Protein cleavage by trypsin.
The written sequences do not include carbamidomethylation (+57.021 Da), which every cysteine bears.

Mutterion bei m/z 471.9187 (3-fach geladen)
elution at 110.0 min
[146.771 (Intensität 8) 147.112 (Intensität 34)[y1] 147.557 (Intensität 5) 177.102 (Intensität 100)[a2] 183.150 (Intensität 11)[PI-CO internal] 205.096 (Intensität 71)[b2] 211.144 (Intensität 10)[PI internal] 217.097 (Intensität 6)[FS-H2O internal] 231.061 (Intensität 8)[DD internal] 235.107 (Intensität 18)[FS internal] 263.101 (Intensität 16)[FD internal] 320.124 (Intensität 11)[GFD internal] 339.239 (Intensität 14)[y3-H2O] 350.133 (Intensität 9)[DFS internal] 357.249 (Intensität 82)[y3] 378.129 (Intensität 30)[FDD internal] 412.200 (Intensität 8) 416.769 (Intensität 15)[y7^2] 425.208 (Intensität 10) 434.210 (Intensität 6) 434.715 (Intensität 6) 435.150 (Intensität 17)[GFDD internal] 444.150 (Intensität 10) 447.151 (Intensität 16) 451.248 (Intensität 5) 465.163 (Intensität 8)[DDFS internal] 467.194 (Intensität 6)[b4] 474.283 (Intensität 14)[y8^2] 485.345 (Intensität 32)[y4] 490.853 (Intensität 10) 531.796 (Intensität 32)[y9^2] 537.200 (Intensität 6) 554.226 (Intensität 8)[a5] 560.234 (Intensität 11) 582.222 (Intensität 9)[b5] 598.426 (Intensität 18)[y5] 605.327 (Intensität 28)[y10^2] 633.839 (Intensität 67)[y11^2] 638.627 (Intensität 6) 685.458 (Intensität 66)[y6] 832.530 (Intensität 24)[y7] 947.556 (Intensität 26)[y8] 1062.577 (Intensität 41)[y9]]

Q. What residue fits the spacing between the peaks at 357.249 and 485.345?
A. The step is 128.096; lysine (K) has residue mass 128.095 and matches it.

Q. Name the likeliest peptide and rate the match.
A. FGFDDFSIKPIK (confidence 99%)

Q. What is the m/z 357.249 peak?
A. m/z 357.249, ion y3, the last 3 residues (PIK), charge 1+.